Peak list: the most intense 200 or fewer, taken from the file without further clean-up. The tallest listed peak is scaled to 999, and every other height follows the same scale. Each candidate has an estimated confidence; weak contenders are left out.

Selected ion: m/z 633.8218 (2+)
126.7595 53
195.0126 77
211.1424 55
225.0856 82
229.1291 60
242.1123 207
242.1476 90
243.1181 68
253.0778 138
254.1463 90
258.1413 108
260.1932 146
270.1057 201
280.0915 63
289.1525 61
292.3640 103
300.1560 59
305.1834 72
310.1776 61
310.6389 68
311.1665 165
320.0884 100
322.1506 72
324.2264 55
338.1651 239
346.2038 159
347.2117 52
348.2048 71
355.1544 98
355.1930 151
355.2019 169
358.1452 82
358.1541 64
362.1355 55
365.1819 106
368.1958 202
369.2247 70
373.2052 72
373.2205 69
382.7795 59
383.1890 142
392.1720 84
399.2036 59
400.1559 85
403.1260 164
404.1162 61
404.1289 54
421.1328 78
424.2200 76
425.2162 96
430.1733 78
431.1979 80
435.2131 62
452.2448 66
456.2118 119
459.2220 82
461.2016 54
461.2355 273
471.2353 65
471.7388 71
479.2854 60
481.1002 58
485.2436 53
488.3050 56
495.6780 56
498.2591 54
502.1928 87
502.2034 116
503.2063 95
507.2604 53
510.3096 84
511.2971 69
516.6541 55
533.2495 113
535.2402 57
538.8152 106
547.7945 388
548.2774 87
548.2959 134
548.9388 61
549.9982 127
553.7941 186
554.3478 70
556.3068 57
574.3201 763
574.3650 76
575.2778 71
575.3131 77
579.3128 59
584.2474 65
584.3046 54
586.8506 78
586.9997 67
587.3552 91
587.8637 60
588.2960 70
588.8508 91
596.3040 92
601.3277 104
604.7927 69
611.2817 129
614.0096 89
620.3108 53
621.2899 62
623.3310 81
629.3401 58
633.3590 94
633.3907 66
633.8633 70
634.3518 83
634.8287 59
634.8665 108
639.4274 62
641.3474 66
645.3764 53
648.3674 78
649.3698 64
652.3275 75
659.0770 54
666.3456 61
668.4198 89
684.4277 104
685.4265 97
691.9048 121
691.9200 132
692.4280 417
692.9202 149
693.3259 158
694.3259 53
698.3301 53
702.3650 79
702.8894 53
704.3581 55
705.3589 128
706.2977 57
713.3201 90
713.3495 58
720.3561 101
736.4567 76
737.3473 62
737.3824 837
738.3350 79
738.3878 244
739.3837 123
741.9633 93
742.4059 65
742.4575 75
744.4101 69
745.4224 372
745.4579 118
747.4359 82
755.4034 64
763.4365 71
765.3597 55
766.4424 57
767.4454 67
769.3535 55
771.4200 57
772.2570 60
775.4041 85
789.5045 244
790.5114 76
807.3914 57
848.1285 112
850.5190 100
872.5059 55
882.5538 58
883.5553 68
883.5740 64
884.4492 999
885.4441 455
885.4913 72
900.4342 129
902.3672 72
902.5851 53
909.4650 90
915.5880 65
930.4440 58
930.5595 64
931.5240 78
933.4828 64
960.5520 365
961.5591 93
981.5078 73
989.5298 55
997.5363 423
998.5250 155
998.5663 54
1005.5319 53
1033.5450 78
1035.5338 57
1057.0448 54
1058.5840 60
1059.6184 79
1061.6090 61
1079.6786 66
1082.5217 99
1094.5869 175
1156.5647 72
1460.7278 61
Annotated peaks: 346.2038 y3 +AQK, 461.2355 y4 +D, 574.3201 y5 +L, 737.3824 y6 +Y, 884.4492 y7 +F, 997.5363 y8 +L, 1094.5869 y9 +P, 547.7945 y9++, 270.1057 b2 +(+57.02)-DP, 383.1890 b3 +L, 693.3259 b5 +FY, 258.1413 y2-NH3, 556.3068 y5-H2O, 720.3561 y6-NH3, 365.1819 b3-H2O, 242.1123 a2, 355.2019 a3, 300.1560 internal LDA, 424.2200 internal LFY, 243.1181 a2 13C, 548.2959 y9++ 13C, 694.3259 b5 13C, 738.3878 y6 13C
Candidate sequences:
  (+57.02)-DPLFYLDAQK (prob. 75%)
  D(+57.02)PLFYLDAQK (prob. 15%)
Protein match: Long-chain fatty acid transport protein 4 (SLC27A4, Q6P1M0)
Residues: 613-622
Precursor neutral mass: 1265.629 Da

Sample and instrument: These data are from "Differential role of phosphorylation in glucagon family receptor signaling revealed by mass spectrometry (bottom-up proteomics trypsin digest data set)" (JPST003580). The sample material stems from Homo sapiens. The peptides come from proteins digested with trypsin.